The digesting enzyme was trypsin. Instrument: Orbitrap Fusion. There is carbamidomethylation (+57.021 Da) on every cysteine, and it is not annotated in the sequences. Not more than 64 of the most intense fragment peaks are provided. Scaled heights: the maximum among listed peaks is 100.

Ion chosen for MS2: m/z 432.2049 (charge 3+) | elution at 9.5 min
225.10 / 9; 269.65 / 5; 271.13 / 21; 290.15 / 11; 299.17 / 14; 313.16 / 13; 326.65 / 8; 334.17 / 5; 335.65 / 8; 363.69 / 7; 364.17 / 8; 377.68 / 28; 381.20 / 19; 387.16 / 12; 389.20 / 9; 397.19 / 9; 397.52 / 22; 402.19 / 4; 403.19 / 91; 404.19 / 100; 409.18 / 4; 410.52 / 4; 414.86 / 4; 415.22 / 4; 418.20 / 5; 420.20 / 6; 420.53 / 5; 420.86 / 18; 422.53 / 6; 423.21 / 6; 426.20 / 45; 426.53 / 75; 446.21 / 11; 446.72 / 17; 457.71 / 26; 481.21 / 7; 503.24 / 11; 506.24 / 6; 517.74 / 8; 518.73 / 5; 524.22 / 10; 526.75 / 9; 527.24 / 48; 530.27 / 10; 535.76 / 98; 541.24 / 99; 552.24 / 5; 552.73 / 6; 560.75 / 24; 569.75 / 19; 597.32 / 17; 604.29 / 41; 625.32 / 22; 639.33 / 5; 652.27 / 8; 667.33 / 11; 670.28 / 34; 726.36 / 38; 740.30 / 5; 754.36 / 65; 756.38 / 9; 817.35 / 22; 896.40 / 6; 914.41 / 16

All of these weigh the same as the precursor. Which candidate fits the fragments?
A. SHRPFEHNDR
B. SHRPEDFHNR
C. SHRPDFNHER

A, sequence SHRPFEHNDR. Matched ions (b and y): 21 for A, 9 for B and 9 for C.

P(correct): 0.99
Ion assignments:
| m/z | ion |
|---|---|
| 404.19 | y3 |
| 541.24 | y4 |
| 535.76 | y8^2+ |
| 403.19 | y9^3+ |
| 426.53 | parent-NH3^3+ |
| 754.36 | b6 |
| 527.24 | y8-NH3^2+ |
| 426.20 | parent-H2O^3+ |
| 604.29 | y9^2+ |
| 726.36 | a6 |
| 670.28 | y5 |
| 377.68 | b6^2+ |
| 457.71 | y7^2+ |
| 560.75 | b9^2+ |
| 817.35 | y6 |
| 625.32 | b5 |
| 271.13 | y4^2+ |
| 381.20 | b3 |
| 597.32 | a5 |
| 914.41 | y7 |
| 313.16 | b5^2+ |
| 387.16 | y3-NH3 |
| 503.24 | b8^2+ |
| 290.15 | y2 |
| 446.21 | b7^2+ |
| 524.22 | y4-NH3 |
| 225.10 | b2 |
| 526.75 | y8-H2O^2+ |
| 652.27 | y5-H2O |
| 335.65 | y5^2+ |
| 364.17 | b3-NH3 |
| 896.40 | y7-H2O |
| 552.73 | b9-NH3^2+ 13C |
| 552.24 | b9-NH3^2+ |
| 740.30 | PFEHND internal |
| 409.18 | y6^2+ |